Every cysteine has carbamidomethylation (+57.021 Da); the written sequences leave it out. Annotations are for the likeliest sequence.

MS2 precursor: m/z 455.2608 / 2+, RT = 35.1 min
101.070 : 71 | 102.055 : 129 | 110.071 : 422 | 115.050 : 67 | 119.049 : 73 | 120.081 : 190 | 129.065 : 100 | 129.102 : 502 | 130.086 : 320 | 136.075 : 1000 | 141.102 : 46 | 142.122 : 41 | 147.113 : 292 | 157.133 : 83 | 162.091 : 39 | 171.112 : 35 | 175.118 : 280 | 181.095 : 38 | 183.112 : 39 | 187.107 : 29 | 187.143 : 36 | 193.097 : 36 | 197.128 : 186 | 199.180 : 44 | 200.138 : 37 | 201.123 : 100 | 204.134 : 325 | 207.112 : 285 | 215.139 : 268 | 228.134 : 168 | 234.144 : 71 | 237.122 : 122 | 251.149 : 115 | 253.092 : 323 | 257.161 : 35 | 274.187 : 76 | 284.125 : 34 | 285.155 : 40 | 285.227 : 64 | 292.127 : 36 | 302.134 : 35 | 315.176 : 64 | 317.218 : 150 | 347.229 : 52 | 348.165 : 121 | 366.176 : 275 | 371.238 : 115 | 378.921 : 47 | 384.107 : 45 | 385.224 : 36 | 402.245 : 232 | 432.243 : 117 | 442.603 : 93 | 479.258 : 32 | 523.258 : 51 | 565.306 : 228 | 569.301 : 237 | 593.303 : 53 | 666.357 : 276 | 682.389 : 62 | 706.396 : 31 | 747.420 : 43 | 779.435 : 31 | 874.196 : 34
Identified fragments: 147.113 y1 +K, 204.134 y2 +G, 317.218 y3 +I, 432.243 y4 +D, 569.301 y5 +H, 285.155 y5^2, 682.389 y6 +L, 115.050 b2 +GG, 228.134 b3 +L, 593.303 b6 +LHD, 129.102 y1-H2O, 130.086 y1-NH3, 187.107 y2-NH3, 200.138 a3, 565.306 a6, 366.176 internal-LHD, 479.258 internal-LLHD, 110.071 Imm-H
Best candidate: GGLLHDIGK
Confidence in the match: 0.99
Mods: none | Chemical formula: C40H68N12O12 | Monoisotopic mass: 908.5080 Da | Precursor error: -1.0 ppm | Protein match: Ribonuclease Y (rny, A0AA87NRX5) | Residues: 357-365 | Order not shown by the fragments: none

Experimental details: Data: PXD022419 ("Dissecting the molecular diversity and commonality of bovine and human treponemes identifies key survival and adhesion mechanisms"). Recorded for this sample: material: cell pellet. Enzyme used for proteolysis: trypsin. The mass spectrometer used for acquisition was Q Exactive.